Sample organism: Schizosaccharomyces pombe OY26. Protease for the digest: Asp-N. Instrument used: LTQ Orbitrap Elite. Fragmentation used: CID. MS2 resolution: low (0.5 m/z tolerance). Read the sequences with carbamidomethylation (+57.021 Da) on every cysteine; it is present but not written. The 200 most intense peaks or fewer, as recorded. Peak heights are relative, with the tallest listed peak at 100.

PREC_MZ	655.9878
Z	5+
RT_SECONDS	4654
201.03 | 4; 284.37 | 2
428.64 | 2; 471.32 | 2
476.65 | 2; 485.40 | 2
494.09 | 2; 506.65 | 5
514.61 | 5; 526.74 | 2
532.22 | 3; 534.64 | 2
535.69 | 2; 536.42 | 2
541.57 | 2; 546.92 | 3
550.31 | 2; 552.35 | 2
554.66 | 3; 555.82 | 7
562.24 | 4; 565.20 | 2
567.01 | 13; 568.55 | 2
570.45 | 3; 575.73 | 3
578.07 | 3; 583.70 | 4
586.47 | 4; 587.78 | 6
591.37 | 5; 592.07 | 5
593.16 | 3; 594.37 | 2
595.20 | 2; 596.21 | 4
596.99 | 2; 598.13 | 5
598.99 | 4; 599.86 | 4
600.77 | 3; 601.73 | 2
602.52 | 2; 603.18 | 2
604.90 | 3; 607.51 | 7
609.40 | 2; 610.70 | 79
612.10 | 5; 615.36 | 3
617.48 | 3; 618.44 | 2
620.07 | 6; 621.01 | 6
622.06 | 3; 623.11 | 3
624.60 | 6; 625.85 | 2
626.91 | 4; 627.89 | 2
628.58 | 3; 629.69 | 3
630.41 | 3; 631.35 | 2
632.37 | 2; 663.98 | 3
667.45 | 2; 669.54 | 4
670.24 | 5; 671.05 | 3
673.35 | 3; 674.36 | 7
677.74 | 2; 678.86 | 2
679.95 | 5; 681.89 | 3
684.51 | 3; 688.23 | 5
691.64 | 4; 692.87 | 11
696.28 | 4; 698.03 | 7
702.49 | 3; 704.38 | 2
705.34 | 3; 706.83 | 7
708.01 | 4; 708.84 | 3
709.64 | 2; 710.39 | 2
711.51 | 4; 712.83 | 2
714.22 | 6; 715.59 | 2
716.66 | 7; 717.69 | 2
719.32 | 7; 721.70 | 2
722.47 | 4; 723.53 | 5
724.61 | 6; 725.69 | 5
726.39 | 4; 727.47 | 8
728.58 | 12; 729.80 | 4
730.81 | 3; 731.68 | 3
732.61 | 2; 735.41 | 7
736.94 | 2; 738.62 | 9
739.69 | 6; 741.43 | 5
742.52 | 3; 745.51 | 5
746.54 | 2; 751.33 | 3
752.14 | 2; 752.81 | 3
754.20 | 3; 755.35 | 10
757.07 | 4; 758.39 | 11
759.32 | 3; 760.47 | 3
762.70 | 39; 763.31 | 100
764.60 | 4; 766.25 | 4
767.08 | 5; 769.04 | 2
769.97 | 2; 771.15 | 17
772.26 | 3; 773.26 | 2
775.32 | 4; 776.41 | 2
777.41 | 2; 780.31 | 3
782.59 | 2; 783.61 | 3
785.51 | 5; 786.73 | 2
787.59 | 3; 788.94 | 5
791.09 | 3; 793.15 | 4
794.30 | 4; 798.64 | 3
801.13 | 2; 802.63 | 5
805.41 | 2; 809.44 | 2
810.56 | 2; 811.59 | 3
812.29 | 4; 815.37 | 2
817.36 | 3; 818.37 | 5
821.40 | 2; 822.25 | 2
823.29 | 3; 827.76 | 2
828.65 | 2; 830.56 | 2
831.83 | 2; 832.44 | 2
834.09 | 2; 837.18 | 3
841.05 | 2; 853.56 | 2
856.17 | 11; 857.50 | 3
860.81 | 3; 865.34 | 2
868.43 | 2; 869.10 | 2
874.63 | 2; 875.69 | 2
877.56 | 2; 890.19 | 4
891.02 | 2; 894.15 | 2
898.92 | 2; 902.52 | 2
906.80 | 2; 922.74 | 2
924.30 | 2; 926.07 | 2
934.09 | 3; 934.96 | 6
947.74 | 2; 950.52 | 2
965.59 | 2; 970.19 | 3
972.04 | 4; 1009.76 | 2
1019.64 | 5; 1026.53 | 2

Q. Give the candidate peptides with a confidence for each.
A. DIPGVRFKVVKVAGVGLSALFHEKKEKPRA, very high, 98%

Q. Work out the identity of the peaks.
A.
y6: 728.58
y13 2+: 771.15
b7: 785.51
y15 2+: 856.17

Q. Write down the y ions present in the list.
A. y6, y13 and y15.

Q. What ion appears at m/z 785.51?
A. The peak at m/z 785.51 is assigned to b7, which represents the first 7 residues (DIPGVRF), charge 1+.

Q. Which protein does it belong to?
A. Small ribosomal subunit protein uS12A (rps23, P0CT75), residues 114 to 143.

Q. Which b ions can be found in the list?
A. b7.